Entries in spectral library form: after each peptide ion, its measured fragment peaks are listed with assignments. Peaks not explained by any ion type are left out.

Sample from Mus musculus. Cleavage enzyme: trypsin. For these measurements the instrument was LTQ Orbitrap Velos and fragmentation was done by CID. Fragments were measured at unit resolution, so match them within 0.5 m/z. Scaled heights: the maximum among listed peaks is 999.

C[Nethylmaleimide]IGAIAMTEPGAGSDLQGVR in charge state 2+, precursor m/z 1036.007
331.3 31 y3
399.2 73 b3
470.2 125 b4
471.2 44 b4+i
583.2 197 b5
584.3 99 b5+i
654.3 310 b6
655.4 137 b6+i
785.3 246 b7
831.4 102 y8
868.4 121 b8-H2O
886.5 94 b8
887.4 68 b8+i
902.6 34 y9
959.4 65 y10
997.4 354 b9-H2O
998.4 404 b9-NH3
999.3 79 b9-NH3+i
1015.3 138 b9
1038.6 34 y11-H2O
1056.5 999 y11
1168.6 32 y12-NH3
1185.6 194 y12
1186.5 153 y12+i
1286.6 170 y13
1417.6 74 y14
1488.6 74 y15
Chance of being right: 0.99